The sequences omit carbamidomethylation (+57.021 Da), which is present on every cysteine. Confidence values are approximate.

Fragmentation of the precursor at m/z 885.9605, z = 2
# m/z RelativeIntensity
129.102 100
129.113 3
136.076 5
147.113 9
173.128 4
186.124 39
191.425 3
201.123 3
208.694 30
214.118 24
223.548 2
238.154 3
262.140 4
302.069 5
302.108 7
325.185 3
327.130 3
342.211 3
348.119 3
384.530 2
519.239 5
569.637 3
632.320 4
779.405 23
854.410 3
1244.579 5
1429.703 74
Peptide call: NVKPETIDELLEQDK - 0.90
Mods: none | Formula: C76H127N19O29 | Monoisotopic mass: 1769.9047 Da | Precursor error: +1.0 ppm | Backbone bonds with an ion: 6 of 14 | Protein match: Serine--tRNA ligase (serS, A0A3Q8CB08) | Measured neutral mass: 1769.906 Da
Matched peaks: y1-H2O = 129.102 | y12 = 1429.703 | a2 = 186.124 | b2 = 214.118 | y13²⁺ = 779.405 | y1 = 147.113 | y4 = 519.239 | y2 = 262.140 | y5 = 632.320 | b3-NH3 = 325.185 | b3 = 342.211

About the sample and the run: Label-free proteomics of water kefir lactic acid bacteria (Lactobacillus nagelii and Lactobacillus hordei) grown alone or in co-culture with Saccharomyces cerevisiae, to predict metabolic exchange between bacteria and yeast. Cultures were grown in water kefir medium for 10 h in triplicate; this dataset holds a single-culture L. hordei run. Sample details: organism: Liquorilactobacillus hordei; strain: TMW 1.1822; material: whole culture cells; treatment: none (single culture); time: 10 hour; medium: water kefir medium. The sample was digested using trypsin. MS/MS on Q Exactive HF, fragmentation by HCD.